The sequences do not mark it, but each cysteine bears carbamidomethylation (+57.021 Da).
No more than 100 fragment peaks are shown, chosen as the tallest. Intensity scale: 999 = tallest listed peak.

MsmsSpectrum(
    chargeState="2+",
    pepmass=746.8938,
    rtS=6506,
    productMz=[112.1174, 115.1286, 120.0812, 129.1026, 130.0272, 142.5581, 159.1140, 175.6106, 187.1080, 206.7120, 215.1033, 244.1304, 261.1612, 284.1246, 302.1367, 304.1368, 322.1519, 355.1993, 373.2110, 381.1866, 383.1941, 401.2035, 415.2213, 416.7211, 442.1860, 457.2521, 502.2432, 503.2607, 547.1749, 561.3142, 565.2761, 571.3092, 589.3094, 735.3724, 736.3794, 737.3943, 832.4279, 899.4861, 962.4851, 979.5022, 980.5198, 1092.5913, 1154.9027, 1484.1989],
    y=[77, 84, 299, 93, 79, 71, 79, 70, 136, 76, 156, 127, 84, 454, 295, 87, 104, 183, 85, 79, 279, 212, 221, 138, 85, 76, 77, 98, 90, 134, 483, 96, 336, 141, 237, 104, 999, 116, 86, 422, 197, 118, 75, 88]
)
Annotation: F immonium (120.0812), a2 (187.1080), b2 (215.1033), y2 (244.1304), internal IF (261.1612), b3-H2O (284.1246), b3 (302.1367), internal PSH (322.1519), internal GLPS (355.1993), a4 (373.2110), y3 (381.1866), b4-H2O (383.1941), b4 (401.2035), internal DSVI (415.2213), y8++ (416.7211), y5 (565.2761), internal PGLPSH (589.3094), y7 (735.3724), y8 (832.4279), y9-NH3 (962.4851), y9 (979.5022), y10 (1092.5913)
Candidates, best first: {"VDSVIFPGLPSHPQ": "99%"}
Mods: none | Molecular formula: C69H105N17O20 | Calculated monoisotopic mass: 1491.7722 Da | Precursor error: +0.6 ppm | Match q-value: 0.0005 | Protein match: Cystathionase (Cystathionine gamma-lyase), like isoform X1 (cthl, A0AC58JR39) | Position in protein: 289-302 | Peptide ends: one end was not made by the enzyme | Residues the ladder does not order: V1-D2, G8-L9, P10-S11, P13-Q14

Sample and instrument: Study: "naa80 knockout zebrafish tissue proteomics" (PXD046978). Origin (species): Danio rerio. The sample: material: gut; genotype: wild type. Cleaved with trypsin. Mass spectrometer: Orbitrap Exploris 480. Fragmentation method: HCD.